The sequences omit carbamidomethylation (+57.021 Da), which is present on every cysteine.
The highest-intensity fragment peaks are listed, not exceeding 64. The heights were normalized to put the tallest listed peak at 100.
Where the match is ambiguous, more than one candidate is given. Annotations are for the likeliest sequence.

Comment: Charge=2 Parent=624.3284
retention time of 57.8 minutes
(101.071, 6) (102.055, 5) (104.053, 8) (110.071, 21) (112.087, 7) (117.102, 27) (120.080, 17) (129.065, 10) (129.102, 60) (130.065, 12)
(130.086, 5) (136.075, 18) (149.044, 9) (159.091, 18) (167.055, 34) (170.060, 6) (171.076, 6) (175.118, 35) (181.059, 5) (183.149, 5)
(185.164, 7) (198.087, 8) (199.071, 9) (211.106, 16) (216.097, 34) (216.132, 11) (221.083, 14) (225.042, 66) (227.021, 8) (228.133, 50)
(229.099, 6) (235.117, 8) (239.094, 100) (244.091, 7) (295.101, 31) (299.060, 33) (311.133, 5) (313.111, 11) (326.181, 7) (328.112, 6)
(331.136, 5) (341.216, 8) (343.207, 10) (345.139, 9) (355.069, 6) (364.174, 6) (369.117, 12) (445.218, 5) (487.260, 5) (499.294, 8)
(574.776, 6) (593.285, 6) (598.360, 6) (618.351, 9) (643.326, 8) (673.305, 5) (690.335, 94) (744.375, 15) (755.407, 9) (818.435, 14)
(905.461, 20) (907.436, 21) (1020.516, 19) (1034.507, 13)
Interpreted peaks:
- imm. Q, 101.071
- imm. R-NH3, 112.087
- imm. Y, 136.075
- imm. W, 159.091
- y1, 175.118
- b2-NH3, 211.106
- b2, 228.133
- y3-NH3, 326.181
- b3, 341.216
- y3, 343.207
- y6-NH3^2+, 364.174
- y7-H2O^2+, 445.218
- y5, 643.326
- y6, 744.375
- y7, 907.436
- y8, 1020.516
Sequences that fit:
1. VQLYTWNPAR, almost certain
Monoisotopic mass: 1246.6459 Da; Explained intensity: 23%; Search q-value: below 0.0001; Source protein: HEPN domain-containing protein (NITMOv2_1730, A0A0K2GB27); Order not shown by the fragments: V1-Q2, W6-N7, P8-A9

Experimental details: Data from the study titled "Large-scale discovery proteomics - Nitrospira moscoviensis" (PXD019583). Sample origin: Nitrospira moscoviensis. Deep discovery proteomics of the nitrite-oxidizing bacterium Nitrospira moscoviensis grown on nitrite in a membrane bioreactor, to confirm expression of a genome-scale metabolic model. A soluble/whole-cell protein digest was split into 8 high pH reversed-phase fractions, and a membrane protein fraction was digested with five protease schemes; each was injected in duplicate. Conditions of this sample: run type: fraction series; strain: M-1; genome: NZ_CP011801.1; material: cells; medium: NOB mineral salts medium with nitrite; setting: membrane bioreactor, steady state; extract: soluble protein fraction, high pH reversed-phase fractionated; fraction: high pH fraction 6. Protease for the digest: trypsin. MS instrument: Q Exactive.